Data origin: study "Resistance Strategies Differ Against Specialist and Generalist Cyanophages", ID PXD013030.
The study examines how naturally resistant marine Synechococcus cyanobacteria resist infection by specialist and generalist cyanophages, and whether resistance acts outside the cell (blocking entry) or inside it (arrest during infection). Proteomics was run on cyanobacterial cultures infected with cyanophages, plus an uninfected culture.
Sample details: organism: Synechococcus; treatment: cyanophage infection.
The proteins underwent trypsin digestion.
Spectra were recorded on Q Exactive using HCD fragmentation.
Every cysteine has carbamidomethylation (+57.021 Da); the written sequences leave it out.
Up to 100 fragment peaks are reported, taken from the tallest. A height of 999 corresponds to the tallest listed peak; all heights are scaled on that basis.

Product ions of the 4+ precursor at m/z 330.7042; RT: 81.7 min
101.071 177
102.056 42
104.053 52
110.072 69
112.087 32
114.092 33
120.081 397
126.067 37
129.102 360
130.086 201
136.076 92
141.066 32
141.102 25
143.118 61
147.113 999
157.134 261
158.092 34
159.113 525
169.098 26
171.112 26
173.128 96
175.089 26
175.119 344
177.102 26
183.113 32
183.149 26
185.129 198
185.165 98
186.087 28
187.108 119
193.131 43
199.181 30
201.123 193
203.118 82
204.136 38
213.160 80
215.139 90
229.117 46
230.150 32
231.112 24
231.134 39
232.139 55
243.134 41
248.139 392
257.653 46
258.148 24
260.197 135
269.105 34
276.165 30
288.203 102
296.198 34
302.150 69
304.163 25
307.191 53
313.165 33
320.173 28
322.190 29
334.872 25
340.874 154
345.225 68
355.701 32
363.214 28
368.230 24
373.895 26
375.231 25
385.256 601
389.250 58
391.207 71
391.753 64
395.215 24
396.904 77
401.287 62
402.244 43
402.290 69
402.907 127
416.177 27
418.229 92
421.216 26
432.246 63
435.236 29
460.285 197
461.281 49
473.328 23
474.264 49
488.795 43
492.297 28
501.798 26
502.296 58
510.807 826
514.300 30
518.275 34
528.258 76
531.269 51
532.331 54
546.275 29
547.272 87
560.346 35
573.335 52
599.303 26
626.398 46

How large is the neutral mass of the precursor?
1318.788 Da = 4 × (m/z − 1.00728).

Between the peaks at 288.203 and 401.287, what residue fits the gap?
They sit 113.084 apart, and that matches leucine or isoleucine (L/I) (residue mass 113.084).

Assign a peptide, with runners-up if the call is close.
* LSVTHRPQLLR (99%)

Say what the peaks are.
m/z 510.807: y(8)++
m/z 175.119: y(1)
m/z 460.285: y(7)++
m/z 201.123: b(2)
m/z 101.071: immonium Q
m/z 340.874: y(8)+++
m/z 402.907: y(10)+++
m/z 288.203: y(2)
m/z 173.128: a(2)
m/z 110.072: immonium H
m/z 391.753: y(6)++
m/z 401.287: y(3)
m/z 502.296: y(8)-NH3++
m/z 232.139: b(6)+++
m/z 307.191: y(7)+++
m/z 626.398: y(5)
m/z 560.346: y(9)++
m/z 158.092: y(1)-NH3
m/z 183.113: b(2)-H2O
m/z 112.087: immonium R-NH3
m/z 373.895: y(9)+++
m/z 501.798: y(8)-H2O++
m/z 395.215: internal-THR